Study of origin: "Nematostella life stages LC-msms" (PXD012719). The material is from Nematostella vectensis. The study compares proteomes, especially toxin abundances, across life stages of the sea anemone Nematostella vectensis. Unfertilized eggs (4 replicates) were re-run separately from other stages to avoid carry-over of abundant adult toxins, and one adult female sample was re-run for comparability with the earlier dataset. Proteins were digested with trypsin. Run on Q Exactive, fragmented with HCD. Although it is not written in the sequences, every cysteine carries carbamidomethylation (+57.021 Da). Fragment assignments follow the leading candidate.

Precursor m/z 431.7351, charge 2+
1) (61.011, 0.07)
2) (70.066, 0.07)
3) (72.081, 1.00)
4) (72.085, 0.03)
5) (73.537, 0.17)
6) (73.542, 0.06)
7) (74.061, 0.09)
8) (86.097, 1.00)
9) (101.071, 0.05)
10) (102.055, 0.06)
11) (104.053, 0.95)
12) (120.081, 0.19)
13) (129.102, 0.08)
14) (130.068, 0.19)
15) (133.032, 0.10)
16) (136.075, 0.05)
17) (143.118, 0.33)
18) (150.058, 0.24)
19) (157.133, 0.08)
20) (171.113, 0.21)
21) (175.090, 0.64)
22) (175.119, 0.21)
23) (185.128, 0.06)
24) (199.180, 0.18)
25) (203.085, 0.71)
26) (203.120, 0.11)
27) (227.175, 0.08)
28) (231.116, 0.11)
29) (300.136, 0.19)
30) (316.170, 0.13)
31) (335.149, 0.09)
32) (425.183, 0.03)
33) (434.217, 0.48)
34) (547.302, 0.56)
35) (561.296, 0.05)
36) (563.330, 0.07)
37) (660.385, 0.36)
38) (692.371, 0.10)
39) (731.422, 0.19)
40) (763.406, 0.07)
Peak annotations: y1 +R 175.119, y2 +C 335.149, y3 +V 434.217, y4 +I 547.302, y5 +I 660.385, y6 +A 731.422, b2 +MA 203.085, b3 +I 316.170, a2 175.090, int AI-CO 157.133, int AI 185.128, int II-CO 199.180, int II 227.175, Imm-V 72.081, Imm-L/I 86.097, Imm-M 104.053
Plausible peptides:
  MAIIVCR - 99%
Formula: C36H67N11O9S2 | Mass error: -0.9 ppm | Intensity explained: 71% | Bonds covered: 6 of 6 | From protein: Uncharacterized protein (NEMVEDRAFT_v1g248025, A7SXZ3) | Residues: 221-227 | Taxon: Nematostella vectensis | Neutral mass: 861.456 Da | Order taken from the database: none